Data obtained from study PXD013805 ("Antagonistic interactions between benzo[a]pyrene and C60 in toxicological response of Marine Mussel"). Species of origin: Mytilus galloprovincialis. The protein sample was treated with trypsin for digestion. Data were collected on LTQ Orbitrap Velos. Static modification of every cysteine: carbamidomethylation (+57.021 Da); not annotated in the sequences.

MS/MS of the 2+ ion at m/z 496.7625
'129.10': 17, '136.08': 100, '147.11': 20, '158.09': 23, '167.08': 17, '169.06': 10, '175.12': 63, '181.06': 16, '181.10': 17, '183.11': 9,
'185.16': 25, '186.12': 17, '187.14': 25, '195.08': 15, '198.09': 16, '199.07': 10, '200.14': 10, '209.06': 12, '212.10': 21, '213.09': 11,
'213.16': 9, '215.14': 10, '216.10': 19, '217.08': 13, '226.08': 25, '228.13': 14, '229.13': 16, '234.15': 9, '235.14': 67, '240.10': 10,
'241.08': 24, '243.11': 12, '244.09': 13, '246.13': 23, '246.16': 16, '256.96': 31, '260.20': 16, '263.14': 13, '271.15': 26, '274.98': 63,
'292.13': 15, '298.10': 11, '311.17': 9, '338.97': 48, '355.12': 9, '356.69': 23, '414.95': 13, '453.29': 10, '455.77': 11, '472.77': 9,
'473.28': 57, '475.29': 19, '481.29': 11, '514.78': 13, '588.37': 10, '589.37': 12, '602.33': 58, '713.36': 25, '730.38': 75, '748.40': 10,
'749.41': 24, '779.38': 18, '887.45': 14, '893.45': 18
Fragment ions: y1+ 175.12, y2+ 246.16, y5+ 473.28, y6+ 602.33, y7+ 730.38, y8+ 893.45, b2+ 263.14, y1-NH3+ 158.09, y2-NH3+ 229.13, y7-NH3+ 713.36, y7-H2O++ 356.69, a2+ 235.14, EGG-H2O internal 226.08, GGL internal 228.13, EGG internal 244.09, imm Y 136.08
ID: VYQEGGLAR, 99%
PTMs: none; Formula: C43H69N13O14; Calculated mass: 991.5087 Da; Bond coverage: 6 of 8; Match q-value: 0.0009; Protein: Solute carrier family 25 (Mitochondrial dicarboxylate transporter), member 10 (MGAL_10B061948, A0A8B6BRX3)